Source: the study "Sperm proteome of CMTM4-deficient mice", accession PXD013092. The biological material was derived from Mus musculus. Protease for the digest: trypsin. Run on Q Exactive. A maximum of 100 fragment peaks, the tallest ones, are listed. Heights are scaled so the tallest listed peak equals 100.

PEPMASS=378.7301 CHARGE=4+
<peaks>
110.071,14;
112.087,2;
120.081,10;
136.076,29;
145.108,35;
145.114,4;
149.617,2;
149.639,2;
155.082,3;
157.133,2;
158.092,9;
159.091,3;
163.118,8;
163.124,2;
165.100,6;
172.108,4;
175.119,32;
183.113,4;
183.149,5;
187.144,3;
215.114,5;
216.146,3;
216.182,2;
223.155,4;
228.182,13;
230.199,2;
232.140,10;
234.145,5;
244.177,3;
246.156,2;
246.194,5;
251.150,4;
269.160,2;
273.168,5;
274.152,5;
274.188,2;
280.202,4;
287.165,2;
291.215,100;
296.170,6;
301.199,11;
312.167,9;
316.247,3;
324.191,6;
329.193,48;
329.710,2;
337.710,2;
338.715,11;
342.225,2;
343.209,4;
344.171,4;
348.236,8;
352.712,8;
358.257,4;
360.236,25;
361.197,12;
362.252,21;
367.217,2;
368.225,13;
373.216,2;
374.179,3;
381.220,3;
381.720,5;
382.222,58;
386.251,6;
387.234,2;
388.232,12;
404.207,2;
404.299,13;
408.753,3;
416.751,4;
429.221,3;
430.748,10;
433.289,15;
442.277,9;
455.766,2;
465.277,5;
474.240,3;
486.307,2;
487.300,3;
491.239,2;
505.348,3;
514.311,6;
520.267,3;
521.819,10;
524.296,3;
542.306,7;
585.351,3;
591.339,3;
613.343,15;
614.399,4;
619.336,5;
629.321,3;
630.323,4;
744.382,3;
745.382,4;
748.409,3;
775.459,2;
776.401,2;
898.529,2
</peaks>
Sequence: (itraq4)-VC(cam)SK(itraq4)PPILPGR 99%
PTMs: an iTRAQ 4-plex tag on the N-terminus, carbamidomethylation on C2 and an iTRAQ 4-plex tag on K4
Elemental formula: C62[13C]6H118N18[15N]2O16S
Theoretical neutral mass: 1510.8897 Da
Share of listed intensity explained: 30%
Bonds covered: 9 of 10
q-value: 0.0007
Source protein: Coiled coil domain containing 200 (Ccdc200, A0A1B0GSX1)
Measured neutral mass: 1510.891 Da
Residues whose order the peaks leave open: P6-I7
Labelled peaks: 175.119 y1, 232.140 y2, 329.193 y3, 165.100 y3^2, 442.277 y4, 244.177 b1, 404.207 b2, 491.239 b3, 382.222 b4^2, 430.748 b5^2, 158.092 y1-17, 215.114 y2-17, 312.167 y3-17, 373.216 b4-18^2, 216.182 a1, 520.267 int C(cam)SK(itraq4), 112.087 Imm-R-17, 145.108 tag ion